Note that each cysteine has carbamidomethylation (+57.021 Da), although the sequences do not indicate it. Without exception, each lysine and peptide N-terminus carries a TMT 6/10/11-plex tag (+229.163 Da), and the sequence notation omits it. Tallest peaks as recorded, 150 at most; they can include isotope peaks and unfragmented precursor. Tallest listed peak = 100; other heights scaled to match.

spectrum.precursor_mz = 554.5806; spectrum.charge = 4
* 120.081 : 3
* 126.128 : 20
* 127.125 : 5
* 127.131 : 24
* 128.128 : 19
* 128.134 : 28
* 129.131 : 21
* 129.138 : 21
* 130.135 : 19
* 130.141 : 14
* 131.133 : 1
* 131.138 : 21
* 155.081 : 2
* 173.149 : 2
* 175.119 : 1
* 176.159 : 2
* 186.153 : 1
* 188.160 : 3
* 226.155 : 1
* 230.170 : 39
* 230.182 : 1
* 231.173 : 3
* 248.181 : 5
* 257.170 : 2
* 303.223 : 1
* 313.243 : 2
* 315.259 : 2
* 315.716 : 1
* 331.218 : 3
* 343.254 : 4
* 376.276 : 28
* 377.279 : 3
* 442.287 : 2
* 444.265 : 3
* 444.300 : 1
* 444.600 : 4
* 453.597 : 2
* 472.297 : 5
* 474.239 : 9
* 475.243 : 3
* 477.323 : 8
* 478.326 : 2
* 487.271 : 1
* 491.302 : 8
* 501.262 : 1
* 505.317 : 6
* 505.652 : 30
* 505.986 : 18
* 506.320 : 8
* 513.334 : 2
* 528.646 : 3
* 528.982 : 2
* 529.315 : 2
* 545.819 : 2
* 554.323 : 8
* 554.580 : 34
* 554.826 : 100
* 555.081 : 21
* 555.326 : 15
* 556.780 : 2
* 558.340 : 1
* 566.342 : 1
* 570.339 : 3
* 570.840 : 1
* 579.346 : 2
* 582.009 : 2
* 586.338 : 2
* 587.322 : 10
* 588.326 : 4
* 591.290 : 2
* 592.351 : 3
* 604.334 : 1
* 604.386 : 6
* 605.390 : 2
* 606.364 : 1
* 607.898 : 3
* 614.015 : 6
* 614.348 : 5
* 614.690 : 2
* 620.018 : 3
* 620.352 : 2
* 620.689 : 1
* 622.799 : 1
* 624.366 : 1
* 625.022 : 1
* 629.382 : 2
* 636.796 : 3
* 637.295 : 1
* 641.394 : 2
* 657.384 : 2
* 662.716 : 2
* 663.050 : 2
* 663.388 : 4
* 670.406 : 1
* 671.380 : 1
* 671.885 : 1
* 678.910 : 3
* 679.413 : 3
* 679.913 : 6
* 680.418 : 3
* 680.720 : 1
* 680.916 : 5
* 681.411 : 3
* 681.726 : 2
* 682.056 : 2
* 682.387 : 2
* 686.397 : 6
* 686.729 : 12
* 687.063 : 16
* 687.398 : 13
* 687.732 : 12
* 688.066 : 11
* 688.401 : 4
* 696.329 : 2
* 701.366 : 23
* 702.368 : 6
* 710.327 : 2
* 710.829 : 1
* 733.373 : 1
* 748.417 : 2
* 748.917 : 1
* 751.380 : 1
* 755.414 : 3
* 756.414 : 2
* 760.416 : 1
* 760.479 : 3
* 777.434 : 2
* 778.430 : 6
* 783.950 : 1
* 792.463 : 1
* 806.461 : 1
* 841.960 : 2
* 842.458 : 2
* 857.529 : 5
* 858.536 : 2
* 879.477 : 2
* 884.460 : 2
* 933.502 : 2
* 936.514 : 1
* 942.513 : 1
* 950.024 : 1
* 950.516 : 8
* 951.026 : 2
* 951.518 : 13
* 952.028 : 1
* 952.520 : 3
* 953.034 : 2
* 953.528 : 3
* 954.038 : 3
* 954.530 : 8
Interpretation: LENDGSRKPGVIDK, probability 99%
Calculated mass: 2214.2941 Da | Precursor error: -0.3 ppm | Share of listed intensity explained: 50% | Bond coverage: 10 of 13 | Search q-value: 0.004 | From protein: Nuclear pore complex protein Nup93 (NUP93, Q8N1F7) | Residues: 587-600 | Species: Homo sapiens | Precursor neutral mass: 2214.293 Da
Peak assignments: 126.128 = reporter, 127.125 = reporter, 127.131 = reporter, 128.128 = reporter, 128.134 = reporter, 129.131 = reporter, 129.138 = reporter, 130.135 = reporter, 130.141 = reporter, 131.133 = reporter, 131.138 = reporter, 230.170 = intact tag, 231.173 = intact tag iso1, 315.259 = a1, 343.254 = b1, 376.276 = y1, 377.279 = y1 iso1, 444.300 = a2, 453.597 = b8 3+, 472.297 = b2, 491.302 = y2, 501.262 = b7 2+, 505.652 = y10 3+, 505.986 = y10 3+ iso1, 506.320 = y10 3+ iso2, 554.580 = p 4+, 558.340 = a3, 582.009 = y12 3+, 586.338 = b3, 604.386 = y3, 605.390 = y3 iso1, 607.898 = y7 2+, 614.015 = b13 3+, 614.348 = b13 3+ iso1, 671.380 = b8-NH3 2+, 671.885 = b8-NH3 2+ iso1, 701.366 = b4, 702.368 = b4 iso1, 748.417 = b10-NH3 2+, 748.917 = b10-NH3 2+ iso1, 760.479 = y5, 806.461 = b11 2+, 857.529 = y6, 858.536 = y6 iso1
Looks chimeric with: EDLPAENGETK (3+), giving 474.239 = b2, 477.323 = y2, 587.322 = b3, 606.364 = y3, 663.388 = y4, 755.414 = b5, 777.434 = y5, 884.460 = b6

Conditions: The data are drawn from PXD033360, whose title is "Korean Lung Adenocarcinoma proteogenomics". Sampled organism(s): Homo sapiens. Proteogenomic study of lung adenocarcinoma in never-smokers lacking EGFR and ALK alterations, integrating genome, transcriptome and TMT-based proteome and phosphoproteome of tumors and adjacent normal tissue. Tumors were classified into proliferation, immune, angiogenesis and metabolism subgroups with distinct outcomes. Each run is one high-pH fraction of a TMT 10-plex set mixing several patients' samples. Sample conditions: material: lung tissue; clinical group: never-smoker lung adenocarcinoma without EGFR or ALK alteration; extract: tryptic peptides, high-pH reversed-phase fraction, global proteome; fraction: 2. Digestion of the proteins employed trypsin. MS instrument: Q Exactive | fragmentation: HCD.